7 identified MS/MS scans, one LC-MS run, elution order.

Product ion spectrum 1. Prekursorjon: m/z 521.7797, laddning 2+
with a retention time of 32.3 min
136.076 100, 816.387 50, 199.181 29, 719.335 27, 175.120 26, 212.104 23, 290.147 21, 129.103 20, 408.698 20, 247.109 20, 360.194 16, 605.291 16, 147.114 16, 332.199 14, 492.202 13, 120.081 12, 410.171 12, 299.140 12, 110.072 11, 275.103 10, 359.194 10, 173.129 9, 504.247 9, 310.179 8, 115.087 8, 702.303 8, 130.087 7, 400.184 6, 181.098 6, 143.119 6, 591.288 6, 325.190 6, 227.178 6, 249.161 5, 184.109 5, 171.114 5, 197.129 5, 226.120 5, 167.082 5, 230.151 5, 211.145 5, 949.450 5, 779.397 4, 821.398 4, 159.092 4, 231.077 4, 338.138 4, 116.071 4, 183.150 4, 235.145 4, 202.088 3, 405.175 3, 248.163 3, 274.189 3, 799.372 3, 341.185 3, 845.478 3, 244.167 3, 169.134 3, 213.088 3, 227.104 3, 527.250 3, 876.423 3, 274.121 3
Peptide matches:
1) ILPNLSDDR, high, 99%
Theoretical neutral mass: 1041.5455 Da; Matched intensity: 34%; Bonds covered: 7 of 8; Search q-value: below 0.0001
Assignments:
136.076 100 "unknown", 816.387 50 "y7", 199.181 29 "a2", 719.335 27 "y6", 175.120 26 "y1", 212.104 23 "unknown", 290.147 21 "y2", 129.103 20 "unknown", 408.698 20 "y7²⁺", 247.109 20 "unknown", 360.194 16 "unknown", 605.291 16 "y5", 147.114 16 "unknown", 332.199 14 "unknown", 492.202 13 "y4", 120.081 12 "unknown", 410.171 12 "unknown", 299.140 12 "unknown", 110.072 11 "unknown", 275.103 10 "unknown", 359.194 10 "unknown", 173.129 9 "unknown", 504.247 9 "unknown", 310.179 8 "unknown", 115.087 8 "unknown", 702.303 8 "y6-NH3", 130.087 7 "unknown", 400.184 6 "y7-NH3²⁺", 181.098 6 "unknown", 143.119 6 "unknown", 591.288 6 "unknown", 325.190 6 "int(LPN)", 227.178 6 "b2", 249.161 5 "unknown", 184.109 5 "unknown", 171.114 5 "unknown", 197.129 5 "unknown", 226.120 5 "unknown", 167.082 5 "unknown", 230.151 5 "unknown", 211.145 5 "unknown", 949.450 5 "unknown", 779.397 4 "unknown", 821.398 4 "unknown", 159.092 4 "unknown", 231.077 4 "unknown", 338.138 4 "unknown", 116.071 4 "unknown", 183.150 4 "unknown", 235.145 4 "unknown", 202.088 3 "unknown", 405.175 3 "y3", 248.163 3 "unknown", 274.189 3 "unknown", 799.372 3 "unknown", 341.185 3 "unknown", 845.478 3 "unknown", 244.167 3 "unknown", 169.134 3 "unknown", 213.088 3 "unknown", 227.104 3 "unknown", 527.250 3 "int(PNLSD)", 876.423 3 "unknown", 274.121 3 "unknown"

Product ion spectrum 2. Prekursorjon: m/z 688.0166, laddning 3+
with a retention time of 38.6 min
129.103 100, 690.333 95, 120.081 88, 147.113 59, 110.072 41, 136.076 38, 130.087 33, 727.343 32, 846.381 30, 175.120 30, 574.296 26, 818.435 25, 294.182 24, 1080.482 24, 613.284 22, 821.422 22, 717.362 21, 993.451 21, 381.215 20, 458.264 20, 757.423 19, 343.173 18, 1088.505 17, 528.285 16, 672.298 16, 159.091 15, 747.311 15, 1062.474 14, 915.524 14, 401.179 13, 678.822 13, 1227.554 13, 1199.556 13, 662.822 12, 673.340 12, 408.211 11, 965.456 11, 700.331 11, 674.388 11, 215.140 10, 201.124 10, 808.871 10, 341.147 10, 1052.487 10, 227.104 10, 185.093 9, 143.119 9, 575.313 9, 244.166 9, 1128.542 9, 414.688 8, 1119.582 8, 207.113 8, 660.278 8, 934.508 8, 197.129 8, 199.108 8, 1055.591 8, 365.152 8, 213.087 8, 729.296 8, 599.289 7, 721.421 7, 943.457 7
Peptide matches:
1) KTMEINPENAIM[Oxidation]EELRK, fairly high, 90%
Theoretical neutral mass: 2061.0235 Da; Matched intensity: 26%; Bonds covered: 6 of 16; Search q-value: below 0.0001
Assignments:
129.103 100 "y1-H2O", 690.333 95 "unknown", 120.081 88 "unknown", 147.113 59 "y1", 110.072 41 "unknown", 136.076 38 "unknown", 130.087 33 "y1-NH3", 727.343 32 "unknown", 846.381 30 "unknown", 175.120 30 "unknown", 574.296 26 "unknown", 818.435 25 "unknown", 294.182 24 "unknown", 1080.482 24 "unknown", 613.284 22 "unknown", 821.422 22 "y6", 717.362 21 "b6", 993.451 21 "unknown", 381.215 20 "unknown", 458.264 20 "unknown", 757.423 19 "y6-CH4SO", 343.173 18 "unknown", 1088.505 17 "unknown", 528.285 16 "unknown", 672.298 16 "unknown", 159.091 15 "unknown", 747.311 15 "unknown", 1062.474 14 "unknown", 915.524 14 "unknown", 401.179 13 "unknown", 678.822 13 "unknown", 1227.554 13 "unknown", 1199.556 13 "unknown", 662.822 12 "unknown", 673.340 12 "y11²⁺", 408.211 11 "unknown", 965.456 11 "unknown", 700.331 11 "b6-NH3", 674.388 11 "y5", 215.140 10 "unknown", 201.124 10 "unknown", 808.871 10 "unknown", 341.147 10 "unknown", 1052.487 10 "unknown", 227.104 10 "unknown", 185.093 9 "unknown", 143.119 9 "unknown", 575.313 9 "unknown", 244.166 9 "unknown", 1128.542 9 "b10", 414.688 8 "unknown", 1119.582 8 "y9", 207.113 8 "unknown", 660.278 8 "unknown", 934.508 8 "y7", 197.129 8 "unknown", 199.108 8 "unknown", 1055.591 8 "y9-CH4SO", 365.152 8 "unknown", 213.087 8 "unknown", 729.296 8 "unknown", 599.289 7 "unknown", 721.421 7 "unknown", 943.457 7 "b8"

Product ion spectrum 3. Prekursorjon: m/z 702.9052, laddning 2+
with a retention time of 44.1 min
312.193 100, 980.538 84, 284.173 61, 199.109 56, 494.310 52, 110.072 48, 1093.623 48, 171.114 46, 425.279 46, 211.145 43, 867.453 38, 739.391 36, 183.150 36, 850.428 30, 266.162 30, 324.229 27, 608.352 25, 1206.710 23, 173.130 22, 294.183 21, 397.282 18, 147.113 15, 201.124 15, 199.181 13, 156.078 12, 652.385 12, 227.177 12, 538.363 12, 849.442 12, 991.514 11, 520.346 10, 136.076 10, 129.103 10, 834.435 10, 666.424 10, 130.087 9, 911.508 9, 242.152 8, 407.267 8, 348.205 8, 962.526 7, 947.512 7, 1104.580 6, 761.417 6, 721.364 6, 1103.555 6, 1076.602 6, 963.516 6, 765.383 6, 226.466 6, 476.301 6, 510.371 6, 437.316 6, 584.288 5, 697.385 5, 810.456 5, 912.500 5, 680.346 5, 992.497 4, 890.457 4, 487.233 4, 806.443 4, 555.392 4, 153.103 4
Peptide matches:
1) TPLLLQMNPIHK, high, 99%
Theoretical neutral mass: 1403.7959 Da; Matched intensity: 85%; Bonds covered: 10 of 11; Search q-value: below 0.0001
Assignments:
312.193 100 "b3", 980.538 84 "y8", 284.173 61 "y2", 199.109 56 "b2", 494.310 52 "y4", 110.072 48 "H immonium", 1093.623 48 "y9", 171.114 46 "a2", 425.279 46 "b4", 211.145 43 "int(PL)", 867.453 38 "y7", 739.391 36 "y6", 183.150 36 "int(PL-CO)", 850.428 30 "y7-NH3", 266.162 30 "y2-H2O", 324.229 27 "int(PLL)", 608.352 25 "y5", 1206.710 23 "y10", 173.130 22 "unknown", 294.183 21 "b3-H2O", 397.282 18 "a4", 147.113 15 "y1", 201.124 15 "unknown", 199.181 13 "int(LL-CO)", 156.078 12 "unknown", 652.385 12 "y11²⁺", 227.177 12 "int(LL)", 538.363 12 "b5", 849.442 12 "unknown", 991.514 11 "unknown", 520.346 10 "b5-H2O", 136.076 10 "unknown", 129.103 10 "y1-H2O", 834.435 10 "unknown", 666.424 10 "b6", 130.087 9 "y1-NH3", 911.508 9 "b8", 242.152 8 "int(LQ)", 407.267 8 "b4-H2O", 348.205 8 "int(PIH)", 962.526 7 "unknown", 947.512 7 "unknown", 1104.580 6 "unknown", 761.417 6 "unknown", 721.364 6 "unknown", 1103.555 6 "unknown", 1076.602 6 "y9-NH3", 963.516 6 "y8-NH3", 765.383 6 "unknown", 226.466 6 "unknown", 476.301 6 "y4-H2O", 510.371 6 "a5", 437.316 6 "int(PLLL)", 584.288 5 "unknown", 697.385 5 "unknown", 810.456 5 "unknown", 912.500 5 "unknown", 680.346 5 "unknown", 992.497 4 "unknown", 890.457 4 "unknown", 487.233 4 "int(LQMN)", 806.443 4 "unknown", 555.392 4 "unknown", 153.103 4 "unknown"

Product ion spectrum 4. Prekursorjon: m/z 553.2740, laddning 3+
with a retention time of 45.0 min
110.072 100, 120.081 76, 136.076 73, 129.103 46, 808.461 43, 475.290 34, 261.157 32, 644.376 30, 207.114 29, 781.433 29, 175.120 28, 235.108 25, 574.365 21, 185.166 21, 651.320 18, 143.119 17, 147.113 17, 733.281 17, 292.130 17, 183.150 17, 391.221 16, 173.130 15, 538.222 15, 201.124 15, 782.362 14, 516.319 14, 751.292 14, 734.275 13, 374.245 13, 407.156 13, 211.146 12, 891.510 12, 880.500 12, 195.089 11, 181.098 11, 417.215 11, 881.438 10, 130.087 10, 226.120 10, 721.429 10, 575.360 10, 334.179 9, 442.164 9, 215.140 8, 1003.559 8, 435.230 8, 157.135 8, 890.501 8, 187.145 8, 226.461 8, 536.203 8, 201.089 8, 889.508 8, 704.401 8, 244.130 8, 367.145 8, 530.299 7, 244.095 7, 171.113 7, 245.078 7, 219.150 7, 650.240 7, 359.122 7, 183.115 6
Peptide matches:
1) YQDENTVSFVTLNK, high, 99%
Theoretical neutral mass: 1656.7995 Da; Matched intensity: 45%; Bonds covered: 12 of 13; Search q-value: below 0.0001
Assignments:
110.072 100 "unknown", 120.081 76 "F immonium", 136.076 73 "Y immonium", 129.103 46 "y1-H2O", 808.461 43 "y7", 475.290 34 "y4", 261.157 32 "y2", 644.376 30 "unknown", 207.114 29 "unknown", 781.433 29 "unknown", 175.120 28 "unknown", 235.108 25 "unknown", 574.365 21 "y5", 185.166 21 "unknown", 651.320 18 "unknown", 143.119 17 "unknown", 147.113 17 "y1", 733.281 17 "b6-H2O", 292.130 17 "b2", 183.150 17 "unknown", 391.221 16 "unknown", 173.130 15 "unknown", 538.222 15 "unknown", 201.124 15 "unknown", 782.362 14 "unknown", 516.319 14 "unknown", 751.292 14 "b6", 734.275 13 "b6-NH3", 374.245 13 "y3", 407.156 13 "b3", 211.146 12 "unknown", 891.510 12 "unknown", 880.500 12 "unknown", 195.089 11 "unknown", 181.098 11 "unknown", 417.215 11 "unknown", 881.438 10 "unknown", 130.087 10 "y1-NH3", 226.120 10 "unknown", 721.429 10 "y6", 575.360 10 "unknown", 334.179 9 "int(VSF)", 442.164 9 "unknown", 215.140 8 "unknown", 1003.559 8 "unknown", 435.230 8 "unknown", 157.135 8 "unknown", 890.501 8 "y8-NH3", 187.145 8 "unknown", 226.461 8 "unknown", 536.203 8 "b4", 201.089 8 "unknown", 889.508 8 "y8-H2O", 704.401 8 "y6-NH3", 244.130 8 "y2-NH3", 367.145 8 "unknown", 530.299 7 "unknown", 244.095 7 "unknown", 171.113 7 "unknown", 245.078 7 "unknown", 219.150 7 "unknown", 650.240 7 "b5", 359.122 7 "int(DEN)", 183.115 6 "unknown"

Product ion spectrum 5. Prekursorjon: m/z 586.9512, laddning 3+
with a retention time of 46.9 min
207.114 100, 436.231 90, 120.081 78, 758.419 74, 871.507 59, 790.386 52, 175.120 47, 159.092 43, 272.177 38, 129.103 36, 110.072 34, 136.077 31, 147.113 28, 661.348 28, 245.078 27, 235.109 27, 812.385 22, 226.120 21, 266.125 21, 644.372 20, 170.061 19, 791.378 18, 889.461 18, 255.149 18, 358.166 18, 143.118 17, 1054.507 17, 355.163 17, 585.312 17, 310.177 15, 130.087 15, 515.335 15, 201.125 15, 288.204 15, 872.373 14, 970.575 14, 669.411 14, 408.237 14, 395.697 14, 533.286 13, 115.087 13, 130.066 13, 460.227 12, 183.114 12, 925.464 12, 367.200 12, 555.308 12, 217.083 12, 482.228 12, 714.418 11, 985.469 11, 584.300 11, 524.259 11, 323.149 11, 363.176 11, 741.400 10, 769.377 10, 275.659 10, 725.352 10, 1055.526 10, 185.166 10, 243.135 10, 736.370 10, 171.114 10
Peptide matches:
1) SFDELLELSHQGNNR, high, 99%
Theoretical neutral mass: 1757.8333 Da; Matched intensity: 27%; Bonds covered: 8 of 14; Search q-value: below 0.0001
Assignments:
207.114 100 "a2", 436.231 90 "unknown", 120.081 78 "F immonium", 758.419 74 "unknown", 871.507 59 "unknown", 790.386 52 "unknown", 175.120 47 "y1", 159.092 43 "unknown", 272.177 38 "unknown", 129.103 36 "unknown", 110.072 34 "H immonium", 136.077 31 "unknown", 147.113 28 "unknown", 661.348 28 "unknown", 245.078 27 "unknown", 235.109 27 "b2", 812.385 22 "y7", 226.120 21 "unknown", 266.125 21 "unknown", 644.372 20 "unknown", 170.061 19 "unknown", 791.378 18 "unknown", 889.461 18 "unknown", 255.149 18 "unknown", 358.166 18 "int(DEL)", 143.118 17 "unknown", 1054.507 17 "y9", 355.163 17 "unknown", 585.312 17 "unknown", 310.177 15 "unknown", 130.087 15 "unknown", 515.335 15 "unknown", 201.125 15 "unknown", 288.204 15 "unknown", 872.373 14 "unknown", 970.575 14 "unknown", 669.411 14 "unknown", 408.237 14 "unknown", 395.697 14 "unknown", 533.286 13 "unknown", 115.087 13 "unknown", 130.066 13 "unknown", 460.227 12 "y4", 183.114 12 "unknown", 925.464 12 "y8", 367.200 12 "unknown", 555.308 12 "unknown", 217.083 12 "unknown", 482.228 12 "unknown", 714.418 11 "unknown", 985.469 11 "unknown", 584.300 11 "y10²⁺", 524.259 11 "unknown", 323.149 11 "unknown", 363.176 11 "y6²⁺", 741.400 10 "unknown", 769.377 10 "unknown", 275.659 10 "unknown", 725.352 10 "y6", 1055.526 10 "unknown", 185.166 10 "unknown", 243.135 10 "unknown", 736.370 10 "unknown", 171.114 10 "unknown"
Apparently also in the isolation window: HQGLPQEVLNENLLR [z=3] - b2 266.13, y2 288.20, b3 323.15, b4 436.23, y4 515.34, b5 533.29, y5 644.37, b6 661.35, y6 758.42, b7 790.39, y7 871.51, b8 889.46, y8 970.58

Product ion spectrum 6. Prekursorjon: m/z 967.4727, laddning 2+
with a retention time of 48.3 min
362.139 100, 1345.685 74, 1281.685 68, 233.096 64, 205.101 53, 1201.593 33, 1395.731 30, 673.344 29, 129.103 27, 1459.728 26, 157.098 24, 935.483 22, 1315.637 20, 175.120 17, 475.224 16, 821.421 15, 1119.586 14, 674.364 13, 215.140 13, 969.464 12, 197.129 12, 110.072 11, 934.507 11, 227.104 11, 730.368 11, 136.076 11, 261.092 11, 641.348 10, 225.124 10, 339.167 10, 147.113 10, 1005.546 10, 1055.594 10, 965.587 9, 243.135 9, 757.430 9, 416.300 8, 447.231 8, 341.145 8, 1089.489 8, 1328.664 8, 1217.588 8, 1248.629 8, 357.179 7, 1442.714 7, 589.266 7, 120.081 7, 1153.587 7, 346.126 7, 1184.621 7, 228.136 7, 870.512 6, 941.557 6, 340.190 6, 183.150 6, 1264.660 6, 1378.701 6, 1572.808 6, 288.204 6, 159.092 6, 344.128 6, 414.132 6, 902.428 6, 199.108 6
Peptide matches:
1) TMEINPENAIM[Oxidation]EELRK, high, 99%
Theoretical neutral mass: 1932.9285 Da; Matched intensity: 71%; Bonds covered: 11 of 15; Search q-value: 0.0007
Assignments:
362.139 100 "b3", 1345.685 74 "y11", 1281.685 68 "y11-CH4SO", 233.096 64 "b2", 205.101 53 "a2", 1201.593 33 "unknown", 1395.731 30 "y12-CH4SO", 673.344 29 "y11²⁺", 129.103 27 "y1-H2O", 1459.728 26 "y12", 157.098 24 "unknown", 935.483 22 "unknown", 1315.637 20 "unknown", 175.120 17 "unknown", 475.224 16 "b4", 821.421 15 "y6", 1119.586 14 "y9", 674.364 13 "unknown", 215.140 13 "int(EI-CO)", 969.464 12 "unknown", 197.129 12 "unknown", 110.072 11 "unknown", 934.507 11 "y7", 227.104 11 "int(PE)", 730.368 11 "y12²⁺", 136.076 11 "unknown", 261.092 11 "int(ME)", 641.348 10 "y11-CH4SO²⁺", 225.124 10 "int(EI-H2O)", 339.167 10 "int(EIN-H2O)", 147.113 10 "y1", 1005.546 10 "y8", 1055.594 10 "y9-CH4SO", 965.587 9 "unknown", 243.135 9 "int(EI)", 757.430 9 "unknown", 416.300 8 "y3", 447.231 8 "a4", 341.145 8 "int(NPE)", 1089.489 8 "unknown", 1328.664 8 "y11-NH3", 1217.588 8 "unknown", 1248.629 8 "y10", 357.179 7 "int(EIN)", 1442.714 7 "unknown", 589.266 7 "b5", 120.081 7 "unknown", 1153.587 7 "unknown", 346.126 7 "unknown", 1184.621 7 "unknown", 228.136 7 "int(IN)", 870.512 6 "y7-CH4SO", 941.557 6 "unknown", 340.190 6 "unknown", 183.150 6 "unknown", 1264.660 6 "unknown", 1378.701 6 "unknown", 1572.808 6 "y13", 288.204 6 "unknown", 159.092 6 "unknown", 344.128 6 "b3-H2O", 414.132 6 "unknown", 902.428 6 "unknown", 199.108 6 "int(PE-CO)"

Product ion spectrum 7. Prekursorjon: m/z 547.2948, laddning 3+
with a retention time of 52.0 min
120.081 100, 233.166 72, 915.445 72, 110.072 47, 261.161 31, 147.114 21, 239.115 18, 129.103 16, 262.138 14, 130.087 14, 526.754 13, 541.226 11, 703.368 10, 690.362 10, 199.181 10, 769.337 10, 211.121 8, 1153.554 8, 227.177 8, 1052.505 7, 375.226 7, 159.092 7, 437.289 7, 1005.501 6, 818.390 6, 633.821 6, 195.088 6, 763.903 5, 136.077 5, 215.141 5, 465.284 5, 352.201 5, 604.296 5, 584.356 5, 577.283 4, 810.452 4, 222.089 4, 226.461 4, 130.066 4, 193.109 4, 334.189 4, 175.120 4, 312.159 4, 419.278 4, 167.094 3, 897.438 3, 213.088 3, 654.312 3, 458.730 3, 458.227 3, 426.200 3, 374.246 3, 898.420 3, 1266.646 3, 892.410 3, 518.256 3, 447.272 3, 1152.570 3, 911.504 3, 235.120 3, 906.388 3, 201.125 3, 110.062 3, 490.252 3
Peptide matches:
1) LFLLTHPDVNDLDK, high, 99%
Theoretical neutral mass: 1638.8617 Da; Matched intensity: 85%; Bonds covered: 13 of 13; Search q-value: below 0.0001
Assignments:
120.081 100 "F immonium", 233.166 72 "a2", 915.445 72 "y8", 110.072 47 "H immonium", 261.161 31 "b2", 147.114 21 "y1", 239.115 18 "int(TH)", 129.103 16 "y1-H2O", 262.138 14 "y2", 130.087 14 "y1-NH3", 526.754 13 "y9²⁺", 541.226 11 "int(PDVND)", 703.368 10 "y6", 690.362 10 "y12²⁺", 199.181 10 "int(LL-CO)", 769.337 10 "unknown", 211.121 8 "int(TH-CO)", 1153.554 8 "y10", 227.177 8 "int(LL)", 1052.505 7 "y9", 375.226 7 "y3", 159.092 7 "unknown", 437.289 7 "unknown", 1005.501 6 "unknown", 818.390 6 "y7", 633.821 6 "y11²⁺", 195.088 6 "unknown", 763.903 5 "y13²⁺", 136.077 5 "unknown", 215.141 5 "int(LT)", 465.284 5 "int(LLTH)", 352.201 5 "int(LTH)", 604.296 5 "y5", 584.356 5 "unknown", 577.283 4 "y10²⁺", 810.452 4 "unknown", 222.089 4 "unknown", 226.461 4 "unknown", 130.066 4 "unknown", 193.109 4 "unknown", 334.189 4 "int(LTH-H2O)", 175.120 4 "unknown", 312.159 4 "int(PDV)", 419.278 4 "unknown", 167.094 3 "unknown", 897.438 3 "y8-H2O", 213.088 3 "int(PD)", 654.312 3 "int(PDVNDL)", 458.730 3 "y8²⁺ 13C", 458.227 3 "y8²⁺", 426.200 3 "int(PDVN)", 374.246 3 "b3", 898.420 3 "y8-NH3", 1266.646 3 "y11", 892.410 3 "unknown", 518.256 3 "unknown", 447.272 3 "unknown", 1152.570 3 "unknown", 911.504 3 "unknown", 235.120 3 "int(HP)", 906.388 3 "unknown", 201.125 3 "unknown", 110.062 3 "unknown", 490.252 3 "y4"

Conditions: Digested with trypsin. Fragmentation technique: HCD.